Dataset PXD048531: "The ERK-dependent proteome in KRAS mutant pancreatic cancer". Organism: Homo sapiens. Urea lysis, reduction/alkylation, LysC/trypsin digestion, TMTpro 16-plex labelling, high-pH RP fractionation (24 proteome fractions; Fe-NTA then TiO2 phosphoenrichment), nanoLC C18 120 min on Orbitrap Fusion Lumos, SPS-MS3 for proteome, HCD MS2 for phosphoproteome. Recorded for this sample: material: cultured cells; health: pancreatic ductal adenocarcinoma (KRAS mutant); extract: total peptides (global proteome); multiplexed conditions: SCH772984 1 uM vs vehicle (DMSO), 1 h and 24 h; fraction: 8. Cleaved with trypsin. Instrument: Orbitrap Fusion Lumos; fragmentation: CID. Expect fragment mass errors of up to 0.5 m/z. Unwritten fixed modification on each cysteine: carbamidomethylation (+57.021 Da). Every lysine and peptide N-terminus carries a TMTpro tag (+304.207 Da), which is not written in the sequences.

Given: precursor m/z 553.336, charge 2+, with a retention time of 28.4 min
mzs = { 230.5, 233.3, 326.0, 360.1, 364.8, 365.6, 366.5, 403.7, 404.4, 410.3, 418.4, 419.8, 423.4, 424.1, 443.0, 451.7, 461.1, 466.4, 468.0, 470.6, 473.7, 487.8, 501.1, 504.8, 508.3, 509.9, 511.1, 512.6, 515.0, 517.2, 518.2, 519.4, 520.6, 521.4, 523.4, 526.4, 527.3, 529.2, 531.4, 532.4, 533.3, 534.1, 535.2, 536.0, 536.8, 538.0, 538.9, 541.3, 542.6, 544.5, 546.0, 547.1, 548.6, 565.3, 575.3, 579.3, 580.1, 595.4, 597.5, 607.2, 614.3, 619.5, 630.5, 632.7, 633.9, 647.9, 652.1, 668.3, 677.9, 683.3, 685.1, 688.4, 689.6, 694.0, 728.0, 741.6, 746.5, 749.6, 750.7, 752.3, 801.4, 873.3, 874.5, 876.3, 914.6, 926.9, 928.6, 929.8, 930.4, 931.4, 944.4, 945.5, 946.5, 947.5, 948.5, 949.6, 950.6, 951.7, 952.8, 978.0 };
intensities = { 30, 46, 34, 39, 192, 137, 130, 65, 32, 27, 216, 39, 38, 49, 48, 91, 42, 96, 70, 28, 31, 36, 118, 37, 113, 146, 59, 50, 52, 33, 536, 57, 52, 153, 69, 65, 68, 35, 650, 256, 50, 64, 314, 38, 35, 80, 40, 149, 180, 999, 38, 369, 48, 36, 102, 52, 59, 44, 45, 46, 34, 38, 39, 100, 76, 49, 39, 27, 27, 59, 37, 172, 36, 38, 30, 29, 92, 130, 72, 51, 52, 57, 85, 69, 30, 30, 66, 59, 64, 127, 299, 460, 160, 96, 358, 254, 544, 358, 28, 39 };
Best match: LITNQGR (90%)
Modified residues: only the fixed ones
Theoretical neutral mass: 1104.6576 Da
Share of listed intensity explained: 25%
Backbone bonds with an ion: 5 of 6
Source protein: Bridge-like lipid transfer protein family member 3A (BLTP3A, Q6BDS2)
Organism: Homo sapiens
Neutral mass: 1104.657 Da
Peaks accounted for:
* 360.1 = y3
* 575.3 = y5
* 688.4 = y6
* 418.4 = b1
* 531.4 = b2
* 746.5 = b4
* 874.5 = b5
* 931.4 = b6
* 614.3 = b3-H2O
* 914.6 = b6-NH3
* 544.5 = prec-H2O++
* 532.4 = b2 M+1